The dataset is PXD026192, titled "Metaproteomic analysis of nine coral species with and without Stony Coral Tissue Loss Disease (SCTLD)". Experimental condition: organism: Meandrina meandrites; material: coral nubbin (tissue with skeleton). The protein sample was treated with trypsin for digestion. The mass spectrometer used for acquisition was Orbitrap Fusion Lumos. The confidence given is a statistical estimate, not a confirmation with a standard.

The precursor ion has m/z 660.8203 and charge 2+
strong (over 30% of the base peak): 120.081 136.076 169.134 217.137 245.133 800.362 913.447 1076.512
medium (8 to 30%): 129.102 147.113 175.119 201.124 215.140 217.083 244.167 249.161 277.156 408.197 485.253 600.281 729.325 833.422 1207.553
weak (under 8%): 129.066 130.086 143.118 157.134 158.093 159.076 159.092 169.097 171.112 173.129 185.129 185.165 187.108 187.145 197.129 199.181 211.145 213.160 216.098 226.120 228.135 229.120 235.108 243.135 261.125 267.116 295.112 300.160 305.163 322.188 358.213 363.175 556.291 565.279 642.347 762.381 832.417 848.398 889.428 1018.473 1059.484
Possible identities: {"IMYLAEDYFR": "99%"}
PTMs: none
Molecular formula: C62H89N13O17S
Mass error: +3.1 ppm
Backbone bonds with an ion: 9 of 9
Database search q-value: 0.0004
Measured neutral mass: 1319.626 Da
Order not fixed by the main ion series: none
Assignments:
Imm-F: 120.08
Imm-Y: 136.08
int(LA-CO): 157.13
y1-NH3: 158.09
y1: 175.12
int(LA): 185.13
a2: 217.14
b2: 245.13
int(YL-CO): 249.16
int(MY-CO): 267.12
int(YL): 277.16
int(MY): 295.11
y2-NH3: 305.16
y2: 322.19
b3: 408.20
y3: 485.25
y4: 600.28
y5: 729.33
y6: 800.36
y7: 913.45
y8-NH3: 1059.48
y8: 1076.51
y9: 1207.55